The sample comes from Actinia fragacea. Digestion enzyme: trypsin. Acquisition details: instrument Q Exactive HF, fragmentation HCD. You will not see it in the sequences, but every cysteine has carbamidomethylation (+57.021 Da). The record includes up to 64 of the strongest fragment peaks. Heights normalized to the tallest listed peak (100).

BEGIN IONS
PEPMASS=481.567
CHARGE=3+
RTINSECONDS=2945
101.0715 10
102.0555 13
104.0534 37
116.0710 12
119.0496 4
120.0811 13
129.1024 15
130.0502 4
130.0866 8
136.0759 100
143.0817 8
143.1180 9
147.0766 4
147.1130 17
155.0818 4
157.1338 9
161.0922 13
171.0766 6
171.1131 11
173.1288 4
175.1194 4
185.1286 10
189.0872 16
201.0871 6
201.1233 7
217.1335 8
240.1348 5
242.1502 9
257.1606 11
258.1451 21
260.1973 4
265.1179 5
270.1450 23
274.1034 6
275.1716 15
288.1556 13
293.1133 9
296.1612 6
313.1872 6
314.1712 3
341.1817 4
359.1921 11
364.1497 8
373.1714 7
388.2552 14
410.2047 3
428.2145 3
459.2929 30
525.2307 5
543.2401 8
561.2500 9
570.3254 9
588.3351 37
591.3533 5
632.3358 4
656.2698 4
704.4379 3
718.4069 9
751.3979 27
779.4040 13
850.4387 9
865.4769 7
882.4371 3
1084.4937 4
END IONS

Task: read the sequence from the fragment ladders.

The precursor m/z of 481.567 at charge 3+ translates to a neutral mass of 1441.679 Da.

We read the y series from the C-terminus, starting from water plus a proton (19.018):
y1 147.1130: +128.0952 = K
y2 275.1716: +128.0586 = Q
y3 388.2552: +113.0836 = L/I
y4 459.2929: +71.0377 = A
y5 588.3351: +129.0422 = E
y6 751.3979: +163.0628 = Y
y7 882.4371: +131.0392 = M
y9 1084.4937: +202.0566 = a gap that could be D + S
Taking the last y ion from MH+ leaves 358.19 = a stretch of undetermined residues

The b series goes from the N-terminus, and its starting value is a proton (1.007):
b2 189.0872: +188.0799 = a gap that could be G + M, or S + T
b3 288.1556: +99.0684 = V
b4 359.1921: +71.0365 = A
b6 561.2500: +202.0579 = a gap that could be A + M, or D + S

These steps get as far as <188.0799>VA<202.0579>MYEALQK, leaving the gaps open. Any L could be I.

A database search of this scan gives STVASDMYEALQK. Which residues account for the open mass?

188.0799: ST, 188.080 by calculation
202.0579: SD, 202.059 by calculation
Calculated mass 1441.676 Da; observed 1441.679 Da.

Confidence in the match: 0.99
Marked peaks: 147.1130 y1 | 275.1716 y2 | 388.2552 y3 | 459.2929 y4 | 588.3351 y5 | 751.3979 y6 | 882.4371 y7 | 1084.4937 y9 | 189.0872 b2 | 288.1556 b3 | 359.1921 b4 | 561.2500 b6 | 129.1024 y1-H2O | 130.0866 y1-NH3 | 257.1606 y2-H2O | 258.1451 y2-NH3 | 570.3254 y5-H2O | 171.0766 b2-H2O | 270.1450 b3-H2O | 341.1817 b4-H2O | 428.2145 b5-H2O | 543.2401 b6-H2O | 161.0922 a2 | 143.1180 int VA-CO | 157.1338 int AL-CO | 171.1131 int VA | 173.1288 int TV-CO | 185.1286 int AL | 201.0871 int EA | 201.1233 int TV | 242.1502 int LQ | 265.1179 int YE-CO | 274.1034 int ASD | 293.1133 int YE | 296.1612 int EAL-H2O | 313.1872 int ALQ | 314.1712 int EAL | 364.1497 int YEA | 373.1714 int VASD | 101.0715 Imm-Q | 102.0555 Imm-E | 104.0534 Imm-M | 136.0759 Imm-Y